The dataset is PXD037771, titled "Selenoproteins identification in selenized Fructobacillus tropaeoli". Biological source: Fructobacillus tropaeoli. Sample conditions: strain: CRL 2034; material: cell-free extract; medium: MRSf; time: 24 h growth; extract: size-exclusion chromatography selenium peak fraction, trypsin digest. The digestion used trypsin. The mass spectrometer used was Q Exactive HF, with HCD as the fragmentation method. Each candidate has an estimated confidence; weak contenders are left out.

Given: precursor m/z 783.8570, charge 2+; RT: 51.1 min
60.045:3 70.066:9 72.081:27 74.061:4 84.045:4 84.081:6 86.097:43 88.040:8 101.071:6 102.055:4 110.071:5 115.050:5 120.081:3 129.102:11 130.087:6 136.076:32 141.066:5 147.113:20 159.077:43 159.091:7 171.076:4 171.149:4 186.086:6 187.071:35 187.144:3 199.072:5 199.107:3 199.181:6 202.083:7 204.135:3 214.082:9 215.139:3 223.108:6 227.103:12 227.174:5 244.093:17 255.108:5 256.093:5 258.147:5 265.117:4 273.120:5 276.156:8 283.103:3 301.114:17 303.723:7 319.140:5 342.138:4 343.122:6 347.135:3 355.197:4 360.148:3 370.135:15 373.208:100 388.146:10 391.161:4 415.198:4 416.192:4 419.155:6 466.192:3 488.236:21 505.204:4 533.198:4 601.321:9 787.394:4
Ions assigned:
mz,ion
373.21,y3+
86.10,imm(L/I)
159.08,a2+
187.07,b2+
136.08,imm(Y)
488.24,y4+
147.11,y1+
244.09,b3+
301.11,b4+
370.14,b5-H2O+
227.10,internal-PE
129.10,y1-H2O+
388.15,b5+
601.32,y5+
70.07,imm(P)
88.04,a1+
276.16,y2+
202.08,internal-GGS
159.09,imm(W)
130.09,y1-NH3+
84.08,imm(K-NH3)
186.09,internal-AGG
115.05,internal-GG
258.15,y2-H2O+
273.12,a4+
265.12,internal-YT
355.20,y3-H2O+
84.05,imm(E-H2O)
74.06,imm(T)
787.39,y6+
416.19,internal-TGAW
533.20,b6-H2O+
102.06,imm(E)
415.20,internal-WLD
199.11,internal-PE-CO
283.10,b4-H2O+
360.15,a5+
60.05,imm(S)
Best candidate: DAGGSYTGAWLDPEK (prob. 0.99)
Mods: none
Chemical formula: C69H99N17O25
Monoisotopic mass: 1565.6998 Da
Error: -0.2 ppm
Share of listed intensity explained: 78%
Protein's organism: Fructobacillus tropaeoli
Observed mass: 1565.699 Da
Order not fixed by the main ion series: D1-A2, Y6-A9